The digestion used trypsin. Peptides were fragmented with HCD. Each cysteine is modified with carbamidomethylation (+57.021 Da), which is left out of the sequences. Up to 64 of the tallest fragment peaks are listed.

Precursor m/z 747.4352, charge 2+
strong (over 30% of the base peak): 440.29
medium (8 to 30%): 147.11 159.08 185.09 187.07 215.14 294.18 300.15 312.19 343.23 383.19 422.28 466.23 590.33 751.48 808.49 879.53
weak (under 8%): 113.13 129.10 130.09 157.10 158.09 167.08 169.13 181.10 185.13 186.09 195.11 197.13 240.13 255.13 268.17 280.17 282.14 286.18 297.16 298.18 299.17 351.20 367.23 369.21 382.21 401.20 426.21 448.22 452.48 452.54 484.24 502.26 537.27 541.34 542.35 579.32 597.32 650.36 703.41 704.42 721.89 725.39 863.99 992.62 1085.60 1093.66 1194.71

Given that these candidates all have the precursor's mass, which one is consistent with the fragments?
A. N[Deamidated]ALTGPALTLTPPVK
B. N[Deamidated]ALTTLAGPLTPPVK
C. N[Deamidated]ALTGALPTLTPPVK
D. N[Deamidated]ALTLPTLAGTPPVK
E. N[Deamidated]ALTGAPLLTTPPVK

Answer: B
The matched b and y ions number 9 for A, 14 for B, 9 for C, 9 for D and 9 for E.

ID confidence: 99%
Peak assignments:
- 129.10: y1-H2O
- 130.09: y1-NH3
- 147.11: y1
- 159.08: a2
- 169.13: int(PV-CO)
- 185.13: int(AL)
- 187.07: b2
- 195.11: int(PP)
- 197.13: int(PV)
- 215.14: int(LT)
- 268.17: int(GPL)
- 282.14: b3-H2O
- 286.18: int(ALT)
- 294.18: int(PPV)
- 300.15: b3
- 312.19: int(PLT)
- 343.23: y3
- 367.23: y7-H2O++
- 369.21: int(GPLT)
- 383.19: b4-H2O
- 401.20: b4
- 422.28: y4-H2O
- 440.29: y4
- 484.24: b5-H2O
- 502.26: b5
- 541.34: y5
- 597.32: b6-H2O
- 725.39: b8-H2O
- 751.48: y7
- 808.49: y8
- 879.53: y9
- 992.62: y10
- 1093.66: y11
- 1194.71: y12